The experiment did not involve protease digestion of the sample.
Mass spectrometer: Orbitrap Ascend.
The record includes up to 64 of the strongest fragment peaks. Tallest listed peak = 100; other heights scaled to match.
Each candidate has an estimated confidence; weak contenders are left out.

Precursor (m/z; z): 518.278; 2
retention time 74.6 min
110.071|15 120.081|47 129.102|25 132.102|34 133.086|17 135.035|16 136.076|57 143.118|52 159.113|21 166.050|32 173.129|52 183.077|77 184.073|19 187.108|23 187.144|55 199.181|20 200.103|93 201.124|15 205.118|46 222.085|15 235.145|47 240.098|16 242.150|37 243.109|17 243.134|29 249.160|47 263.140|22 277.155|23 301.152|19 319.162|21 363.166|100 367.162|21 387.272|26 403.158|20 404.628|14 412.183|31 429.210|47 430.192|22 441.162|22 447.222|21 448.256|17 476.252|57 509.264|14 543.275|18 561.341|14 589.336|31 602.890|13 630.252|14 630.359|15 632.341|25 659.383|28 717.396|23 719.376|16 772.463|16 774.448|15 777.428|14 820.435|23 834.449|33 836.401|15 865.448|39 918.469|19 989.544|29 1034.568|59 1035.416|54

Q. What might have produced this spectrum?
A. AQYLLQNSV
Match confidence: very high
Not ruled out: none

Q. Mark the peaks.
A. 363.17 is b3; 200.10 is b2; 183.08 is b2-NH3; 476.25 is b4; 136.08 is imm Y; 429.21 is y4-H2O; 205.12 is y2; 589.34 is b5; 187.11 is y2-H2O; 717.40 is b6; 430.19 is y4-NH3; 319.16 is y3; 447.22 is y4; 918.47 is b8; 301.15 is y3-H2O; 543.28 is y5-NH3; 448.26 is a4; 561.34 is a5

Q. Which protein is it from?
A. Heterogeneous nuclear ribonucleoprotein K (HNRNPK, P61978), residues 447 to 455.

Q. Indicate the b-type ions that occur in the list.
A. b2, b3, b4, b5, b6 and b8.

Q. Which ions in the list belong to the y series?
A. y2, y3 and y4.